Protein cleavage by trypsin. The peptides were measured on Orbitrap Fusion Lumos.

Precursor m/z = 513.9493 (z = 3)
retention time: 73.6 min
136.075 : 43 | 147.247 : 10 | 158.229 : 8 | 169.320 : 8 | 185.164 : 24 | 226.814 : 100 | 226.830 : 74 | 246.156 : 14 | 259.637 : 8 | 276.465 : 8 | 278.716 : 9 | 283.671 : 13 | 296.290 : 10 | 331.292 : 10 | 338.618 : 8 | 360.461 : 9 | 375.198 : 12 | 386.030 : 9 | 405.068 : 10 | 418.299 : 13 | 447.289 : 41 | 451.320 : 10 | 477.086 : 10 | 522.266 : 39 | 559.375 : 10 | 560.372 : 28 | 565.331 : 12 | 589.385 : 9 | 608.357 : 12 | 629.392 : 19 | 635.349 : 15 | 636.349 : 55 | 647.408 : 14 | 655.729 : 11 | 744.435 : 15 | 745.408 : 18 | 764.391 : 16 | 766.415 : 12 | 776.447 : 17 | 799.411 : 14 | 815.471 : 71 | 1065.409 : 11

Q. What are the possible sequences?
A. (tmtpro)-AALSEELFQ(deam)AR
Confidence in the match: 99%

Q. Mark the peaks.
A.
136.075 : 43 ? | 147.247 : 10 ? | 158.229 : 8 ? | 169.320 : 8 ? | 185.164 : 24 ? | 226.814 : 100 ? | 226.830 : 74 ? | 246.156 : 14 y2 | 259.637 : 8 ? | 276.465 : 8 ? | 278.716 : 9 ? | 283.671 : 13 ? | 296.290 : 10 ? | 331.292 : 10 ? | 338.618 : 8 ? | 360.461 : 9 ? | 375.198 : 12 y3 | 386.030 : 9 ? | 405.068 : 10 ? | 418.299 : 13 ? | 447.289 : 41 b2 | 451.320 : 10 ? | 477.086 : 10 ? | 522.266 : 39 y4 | 559.375 : 10 ? | 560.372 : 28 b3 | 565.331 : 12 ? | 589.385 : 9 ? | 608.357 : 12 ? | 629.392 : 19 b4-H2O | 635.349 : 15 y5 | 636.349 : 55 ? | 647.408 : 14 b4 | 655.729 : 11 ? | 744.435 : 15 ? | 745.408 : 18 ? | 764.391 : 16 y6 | 766.415 : 12 ? | 776.447 : 17 b5 | 799.411 : 14 ? | 815.471 : 71 ? | 1065.409 : 11 ?

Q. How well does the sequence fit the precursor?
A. The mass error is -0.3 ppm, as the calculated m/z is 513.9494.